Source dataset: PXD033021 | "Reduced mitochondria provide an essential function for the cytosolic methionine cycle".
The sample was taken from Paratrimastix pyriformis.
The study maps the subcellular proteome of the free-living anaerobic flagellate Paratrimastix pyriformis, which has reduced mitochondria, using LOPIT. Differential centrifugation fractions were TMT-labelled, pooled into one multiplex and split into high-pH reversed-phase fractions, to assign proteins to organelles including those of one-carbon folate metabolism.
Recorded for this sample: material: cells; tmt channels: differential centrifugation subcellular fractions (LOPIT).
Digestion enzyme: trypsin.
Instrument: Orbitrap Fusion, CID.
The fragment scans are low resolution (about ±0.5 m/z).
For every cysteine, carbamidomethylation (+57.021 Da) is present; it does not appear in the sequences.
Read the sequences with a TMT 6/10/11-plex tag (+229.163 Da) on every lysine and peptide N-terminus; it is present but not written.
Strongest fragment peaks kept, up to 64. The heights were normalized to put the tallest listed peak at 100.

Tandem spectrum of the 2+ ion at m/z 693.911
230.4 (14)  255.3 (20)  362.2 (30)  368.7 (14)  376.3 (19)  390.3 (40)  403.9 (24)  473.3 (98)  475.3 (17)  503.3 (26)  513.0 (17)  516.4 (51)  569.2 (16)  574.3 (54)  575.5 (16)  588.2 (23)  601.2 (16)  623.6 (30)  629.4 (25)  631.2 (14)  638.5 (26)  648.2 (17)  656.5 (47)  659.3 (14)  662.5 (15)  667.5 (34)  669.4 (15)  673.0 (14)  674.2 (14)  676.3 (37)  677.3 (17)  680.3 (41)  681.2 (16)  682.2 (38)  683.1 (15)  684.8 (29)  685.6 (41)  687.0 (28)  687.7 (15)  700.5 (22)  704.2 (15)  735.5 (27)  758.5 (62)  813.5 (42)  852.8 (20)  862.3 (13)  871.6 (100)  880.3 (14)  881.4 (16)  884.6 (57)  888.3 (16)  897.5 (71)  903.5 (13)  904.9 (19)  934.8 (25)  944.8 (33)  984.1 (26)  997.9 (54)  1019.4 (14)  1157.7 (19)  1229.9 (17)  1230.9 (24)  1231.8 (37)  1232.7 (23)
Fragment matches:
m/z 516.4: y4
m/z 629.4: y5 +L
m/z 700.5: y6 +A
m/z 813.5: y7 +I
m/z 884.6: y8 +A
m/z 390.3: b1 +C
m/z 503.3: b2 +L
m/z 574.3: b3 +A
m/z 758.5: b5 +IA
m/z 871.6: b6 +L
m/z 669.4: b4-H2O
m/z 362.2: a1
m/z 475.3: a2
m/z 684.8: parent-H2O++
m/z 575.5: b3 isotope
Top candidate: CLAIALPFPR (prob. 99%)
Mods: only the fixed ones; Chemical formula: C62[13C]4H108N15[15N]O14S; Explained intensity: 32%; Cleavages seen: 6 of 9; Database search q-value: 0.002; Source protein: Exportin-1/Importin-beta-like domain-containing protein (PAPYR_7513, A0ABQ8UFC4); Location: 884-893; Neutral mass: 1385.807 Da; Order not shown by the fragments: P7-R10